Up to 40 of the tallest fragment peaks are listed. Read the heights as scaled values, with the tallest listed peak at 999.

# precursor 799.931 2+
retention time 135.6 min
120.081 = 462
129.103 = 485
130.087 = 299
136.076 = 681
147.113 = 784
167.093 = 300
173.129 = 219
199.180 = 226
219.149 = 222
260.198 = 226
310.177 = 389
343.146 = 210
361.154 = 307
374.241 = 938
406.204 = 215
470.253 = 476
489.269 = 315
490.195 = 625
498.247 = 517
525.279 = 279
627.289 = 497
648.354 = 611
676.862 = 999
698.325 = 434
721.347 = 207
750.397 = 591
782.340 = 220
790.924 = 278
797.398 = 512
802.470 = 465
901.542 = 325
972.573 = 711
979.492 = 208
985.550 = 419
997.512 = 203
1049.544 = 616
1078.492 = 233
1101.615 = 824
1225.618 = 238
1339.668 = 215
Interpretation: VFGH(+57.02)EAVSLLDGGLK
Estimated confidence: 0.90
Modified residues: carbamidomethylation on H4
Formula: C72H115N19O22
Monoisotopic mass: 1597.8464 Da
Share of listed intensity explained: 70%
Cleavages seen: 12 of 14
Neutral mass: 1597.847 Da
Order taken from the database: S8-L9
Interpreted peaks:
120.081,immonium F
129.103,y1-H2O
130.087,y1-NH3
147.113,y1
219.149,a2
260.198,y2
374.241,y4
470.253,a4
489.269,y5
498.247,b4
627.289,b5
648.354,y12^2
676.862,y13^2
698.325,b6
750.397,y14^2
790.924,precursor-H2O^2
797.398,b7
802.470,y8
901.542,y9
972.573,y10
979.492,b9-H2O
997.512,b9
1101.615,y11
1225.618,b11
1339.668,b13

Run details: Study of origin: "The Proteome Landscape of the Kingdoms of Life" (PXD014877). Sample conditions: organism: Gallus gallus; fraction: high-pH fraction 7. The peptides result from digestion with trypsin. Acquisition: HCD on Q Exactive.